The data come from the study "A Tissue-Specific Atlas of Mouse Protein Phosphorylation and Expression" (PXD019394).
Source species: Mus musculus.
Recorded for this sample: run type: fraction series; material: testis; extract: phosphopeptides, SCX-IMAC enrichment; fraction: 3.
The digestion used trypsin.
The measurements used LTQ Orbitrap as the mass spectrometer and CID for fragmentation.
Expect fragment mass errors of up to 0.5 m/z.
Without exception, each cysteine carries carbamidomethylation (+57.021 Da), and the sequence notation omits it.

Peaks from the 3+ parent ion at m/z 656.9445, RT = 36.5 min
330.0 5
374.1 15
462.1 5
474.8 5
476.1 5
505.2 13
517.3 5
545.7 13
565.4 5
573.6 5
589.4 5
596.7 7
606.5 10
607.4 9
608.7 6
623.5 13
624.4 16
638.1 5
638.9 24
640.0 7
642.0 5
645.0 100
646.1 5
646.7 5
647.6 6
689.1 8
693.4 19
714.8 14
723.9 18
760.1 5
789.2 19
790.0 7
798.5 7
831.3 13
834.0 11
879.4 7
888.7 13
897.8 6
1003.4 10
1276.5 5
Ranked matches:
#1 VPS(+79.97)PPMAAGDSGESTMAQR (confidence 98%)
Mods: phosphorylation on S3
Bond coverage: 10 of 18
Measured neutral mass: 1967.812 Da
Residues whose order the peaks leave open: V1-M6, G9-D10, G12-E13
Peak labels:
330.0 5 unassigned
374.1 15 y(3)
462.1 5 unassigned
474.8 5 y(9)-H2O++
476.1 5 unassigned
505.2 13 y(4)
517.3 5 unassigned
545.7 13 b(11)++
565.4 5 b(12)-H2O++
573.6 5 unassigned
589.4 5 unassigned
596.7 7 unassigned
606.5 10 y(5)
607.4 9 unassigned
608.7 6 unassigned
623.5 13 unassigned
624.4 16 parent-H3PO4+++
638.1 5 unassigned
638.9 24 b(13)++
640.0 7 unassigned
642.0 5 unassigned
645.0 100 unassigned
646.1 5 unassigned
646.7 5 unassigned
647.6 6 unassigned
689.1 8 b(6)
693.4 19 y(6)
714.8 14 unassigned
723.9 18 b(15)-H2O++
760.1 5 unassigned
789.2 19 b(16)-H2O++
790.0 7 unassigned
798.5 7 b(16)++
831.3 13 b(8)
834.0 11 b(17)++
879.4 7 y(8)
888.7 13 unassigned
897.8 6 b(18)++
1003.4 10 b(10)
1276.5 5 b(13)